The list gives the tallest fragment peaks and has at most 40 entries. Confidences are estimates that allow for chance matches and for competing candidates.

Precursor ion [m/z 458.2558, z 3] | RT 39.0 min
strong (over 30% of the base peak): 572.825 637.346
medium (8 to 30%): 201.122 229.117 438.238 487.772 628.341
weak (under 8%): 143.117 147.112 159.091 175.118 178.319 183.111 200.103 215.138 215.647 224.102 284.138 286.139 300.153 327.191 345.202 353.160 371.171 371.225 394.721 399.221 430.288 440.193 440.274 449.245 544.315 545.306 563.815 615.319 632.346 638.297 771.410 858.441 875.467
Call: VEGLVSGVSDVRR (0.99)
Modified residues: none
Matched intensity: 86%
Cleavages seen: 9 of 12
Taxon: Rhodotorula toruloides
Order not fixed by the main ion series: G7-V8, S9-D10, V11-R12
Peak annotations: y1 175.12 | y3 430.29 | y3++ 215.65 | y5 632.35 | y7++ 394.72 | y8 875.47 | y8++ 438.24 | y9++ 487.77 | y10++ 544.32 | y11++ 572.83 | y12++ 637.35 | b2 229.12 | b3 286.14 | b4 399.22 | y5-NH3 615.32 | y7-NH3 771.41 | y8-NH3 858.44 | y11-H2O++ 563.82 | y12-H2O++ 628.34 | a2 201.12 | a4 371.23 | internal EGL 300.15

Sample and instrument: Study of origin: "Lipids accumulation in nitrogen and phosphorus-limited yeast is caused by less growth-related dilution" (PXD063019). Species listed for the study: Yarrowia lipolytica and Rhodotorula toruloides. Experimental condition: strain: IFO0880; material: cells; method: label-free data-dependent acquisition, Orbitrap Fusion Lumos. The peptides result from digestion with trypsin. Tandem mass spectra were obtained by HCD.